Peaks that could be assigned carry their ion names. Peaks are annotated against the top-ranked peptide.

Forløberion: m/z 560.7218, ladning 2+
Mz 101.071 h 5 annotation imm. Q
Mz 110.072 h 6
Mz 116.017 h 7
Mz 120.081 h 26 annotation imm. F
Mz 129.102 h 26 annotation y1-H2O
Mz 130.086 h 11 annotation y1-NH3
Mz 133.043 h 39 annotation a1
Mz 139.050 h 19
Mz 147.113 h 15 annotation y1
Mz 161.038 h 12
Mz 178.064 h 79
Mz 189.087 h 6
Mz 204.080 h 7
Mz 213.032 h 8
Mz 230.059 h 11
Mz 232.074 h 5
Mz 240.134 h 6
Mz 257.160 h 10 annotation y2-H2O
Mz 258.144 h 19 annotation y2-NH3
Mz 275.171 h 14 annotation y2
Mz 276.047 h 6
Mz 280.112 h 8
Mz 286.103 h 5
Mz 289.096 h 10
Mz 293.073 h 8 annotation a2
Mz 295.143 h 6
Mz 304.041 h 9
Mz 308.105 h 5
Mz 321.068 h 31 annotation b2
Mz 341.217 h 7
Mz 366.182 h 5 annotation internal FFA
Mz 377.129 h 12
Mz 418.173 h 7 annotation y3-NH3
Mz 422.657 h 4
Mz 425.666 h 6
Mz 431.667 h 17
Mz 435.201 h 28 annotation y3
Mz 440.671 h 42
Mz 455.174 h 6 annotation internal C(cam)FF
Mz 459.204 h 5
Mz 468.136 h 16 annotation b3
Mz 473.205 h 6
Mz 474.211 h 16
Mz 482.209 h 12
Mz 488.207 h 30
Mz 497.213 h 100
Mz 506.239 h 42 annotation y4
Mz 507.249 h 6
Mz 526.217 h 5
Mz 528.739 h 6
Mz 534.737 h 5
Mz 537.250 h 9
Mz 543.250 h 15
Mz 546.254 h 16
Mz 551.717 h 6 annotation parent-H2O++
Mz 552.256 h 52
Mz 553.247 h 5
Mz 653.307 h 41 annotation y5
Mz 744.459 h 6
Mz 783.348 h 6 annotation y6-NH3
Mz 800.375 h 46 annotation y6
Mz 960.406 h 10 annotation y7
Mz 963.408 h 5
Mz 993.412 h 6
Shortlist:
  C(cam)C(cam)FFAC(cam)QK | 0.99
Modified residues: carbamidomethylation on C1, carbamidomethylation on C2 and carbamidomethylation on C6
Molecular formula: C47H69N13O13S3
Theoretical neutral mass: 1119.4300 Da
Intensity explained: 41%
Protein: WAP four-disulfide core domain protein 8 (WFDC8, Q8IUA0)
Organism: Homo sapiens
Order not fixed by the main ion series: none

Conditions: The sample was prepared from Homo sapiens. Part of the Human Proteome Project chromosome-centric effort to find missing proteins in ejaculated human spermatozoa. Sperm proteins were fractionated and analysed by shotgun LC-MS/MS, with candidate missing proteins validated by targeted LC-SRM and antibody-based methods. Experimental condition: material: ejaculated spermatozoa. Protease used: trypsin. How were the ions fragmented? By HCD.